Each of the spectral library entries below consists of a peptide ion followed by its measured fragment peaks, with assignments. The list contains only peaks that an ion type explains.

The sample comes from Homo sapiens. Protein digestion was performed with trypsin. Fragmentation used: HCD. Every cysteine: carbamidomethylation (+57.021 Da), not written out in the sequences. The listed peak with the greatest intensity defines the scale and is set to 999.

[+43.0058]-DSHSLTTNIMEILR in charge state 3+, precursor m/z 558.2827
104.05  115 imm M
110.07  29 imm H
175.12  199 y1
198.09  27 internal TN-H2O
216.10  51 internal TN
261.09  34 internal ME
271.18  41 y2-NH3
288.20  84 y2
383.13  89 b3
384.17  74 b7-H2O^2
401.29  192 y3
452.15  42 b4-H2O
470.17  112 b4
512.32  30 y4-H2O
530.33  740 y4
565.24  139 b5-H2O
583.25  164 b5
661.37  999 y5
666.28  183 b6-H2O
684.30  184 b6
767.33  85 b7-H2O
774.46  82 y6
881.38  127 b8-H2O
888.49  81 y7
899.38  270 b8
995.45  31 b9-NH3
1012.47  42 b9
Probability correct: 99%

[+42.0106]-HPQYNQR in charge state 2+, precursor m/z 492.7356
110.07  17 imm H
112.09  16 imm R-NH3
136.08  20 imm Y
152.08  999 a1
158.09  19 y1-NH3
175.12  105 y1
180.08  19 b1
198.12  33 internal PQ-CO
226.12  88 internal PQ
259.12  35 b2-H2O
277.13  129 b2
286.15  33 y2-NH3
303.18  37 y2
387.18  101 b3-H2O
389.18  28 internal PQY
394.69  25 y6-NH3^2
400.19  31 y3-NH3
403.20  105 y6^2
405.19  11 b3
406.17  14 internal QYN
417.22  40 y3
483.73  251 parent-H2O^2
503.22  20 internal PQYN
550.24  17 b4-H2O
563.26  30 y4-NH3
580.28  175 y4
631.29  10 internal PQYNQ
664.28  18 b5-H2O
691.32  66 y5-NH3
708.34  196 y5
788.37  48 y6-NH3
792.35  15 b6-H2O
805.39  682 y6
Probability correct: 99%